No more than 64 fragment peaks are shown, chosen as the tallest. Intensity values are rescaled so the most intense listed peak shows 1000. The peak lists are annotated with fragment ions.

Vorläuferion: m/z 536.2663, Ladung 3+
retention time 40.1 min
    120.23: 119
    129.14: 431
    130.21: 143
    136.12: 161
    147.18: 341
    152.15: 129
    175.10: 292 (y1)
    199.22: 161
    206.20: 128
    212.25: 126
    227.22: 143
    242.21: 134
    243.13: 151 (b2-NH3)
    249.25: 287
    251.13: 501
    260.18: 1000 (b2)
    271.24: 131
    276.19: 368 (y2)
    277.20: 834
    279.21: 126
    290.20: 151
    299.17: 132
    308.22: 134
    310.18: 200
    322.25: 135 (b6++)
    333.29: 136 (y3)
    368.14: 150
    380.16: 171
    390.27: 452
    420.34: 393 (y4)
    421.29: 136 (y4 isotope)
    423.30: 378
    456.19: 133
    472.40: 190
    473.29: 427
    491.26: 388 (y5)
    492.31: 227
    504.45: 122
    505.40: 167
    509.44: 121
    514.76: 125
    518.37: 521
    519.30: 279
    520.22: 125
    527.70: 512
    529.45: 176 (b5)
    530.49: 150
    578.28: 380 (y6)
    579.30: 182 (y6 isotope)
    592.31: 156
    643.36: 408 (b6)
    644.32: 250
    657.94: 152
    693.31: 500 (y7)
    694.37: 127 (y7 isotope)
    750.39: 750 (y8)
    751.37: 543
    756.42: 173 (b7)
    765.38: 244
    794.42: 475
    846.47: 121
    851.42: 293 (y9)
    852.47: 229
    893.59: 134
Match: KMP(ox)GVNLTGN(deam)SASGTR - 60%; KM(ox)PGVNLTGN(deam)SASGTR - 35%

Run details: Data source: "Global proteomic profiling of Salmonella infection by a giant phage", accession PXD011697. Recorded for this sample: organism: Salmonella enterica serovar Typhimurium; material: cells; medium: M9CA medium with glucose. Digestion of the proteins employed trypsin. MS/MS acquired on Orbitrap Fusion Lumos. Expect fragment mass errors of up to 0.5 m/z.